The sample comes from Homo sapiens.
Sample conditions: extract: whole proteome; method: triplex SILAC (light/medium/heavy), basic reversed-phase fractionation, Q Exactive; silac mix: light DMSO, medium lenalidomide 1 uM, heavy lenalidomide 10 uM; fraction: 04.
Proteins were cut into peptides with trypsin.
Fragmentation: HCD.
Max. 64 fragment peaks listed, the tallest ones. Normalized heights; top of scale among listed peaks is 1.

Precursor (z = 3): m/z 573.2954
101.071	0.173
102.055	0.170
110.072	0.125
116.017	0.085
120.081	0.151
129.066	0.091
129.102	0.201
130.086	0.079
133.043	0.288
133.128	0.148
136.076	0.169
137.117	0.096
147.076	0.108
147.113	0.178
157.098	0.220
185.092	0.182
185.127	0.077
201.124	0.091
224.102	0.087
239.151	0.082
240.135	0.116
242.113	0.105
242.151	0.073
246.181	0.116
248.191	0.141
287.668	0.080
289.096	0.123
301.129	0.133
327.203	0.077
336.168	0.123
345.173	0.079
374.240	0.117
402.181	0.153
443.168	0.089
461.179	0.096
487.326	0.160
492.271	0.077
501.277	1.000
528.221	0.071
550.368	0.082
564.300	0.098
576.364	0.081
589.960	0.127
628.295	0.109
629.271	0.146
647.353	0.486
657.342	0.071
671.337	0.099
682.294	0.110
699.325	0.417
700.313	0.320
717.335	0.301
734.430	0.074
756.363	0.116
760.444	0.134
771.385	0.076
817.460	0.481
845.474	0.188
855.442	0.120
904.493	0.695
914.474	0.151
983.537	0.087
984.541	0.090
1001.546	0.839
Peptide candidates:
* QKTAC(+57.02)GAPSGIC(+57.02)LQVK - 0.99
PTMs: carbamidomethylation on C5 and carbamidomethylation on C12; Theoretical neutral mass: 1716.8651 Da; Precursor mass error: -0.4 ppm; Intensity explained: 69%; Backbone bonds with an ion: 9 of 15; Precursor neutral mass: 1716.864 Da; Stretches of unproven order: Q1-A7
Assigned peaks: 501.277 (y9 2+) | 1001.546 (y9) | 904.493 (y8) | 647.353 (y5) | 817.460 (y7) | 699.325 (b7-H2O) | 700.313 (b7-NH3) | 717.335 (b7) | 133.043 (immonium C(cam)) | 157.098 (int. PS-CO) | 129.102 (y1-H2O) | 185.092 (int. PS) | 147.113 (y1) | 101.071 (a1) | 487.326 (y4) | 402.181 (int. C(+57.02)LQ) | 120.081 (b2-H2O 2+) | 629.271 (b6-NH3) | 760.444 (y6) | 289.096 (int. AC(+57.02)G) | 374.240 (y3) | 246.181 (y2) | 240.135 (b2-NH3) | 242.113 (int. PSG) | 129.066 (int. GA) | 984.541 (y9-H2O iso1) | 983.537 (y9-H2O) | 224.102 (int. PSG-H2O) | 239.151 (b2-H2O) | 130.086 (y1-NH3) | 492.271 (y9-H2O 2+) | 242.151 (int. LQ)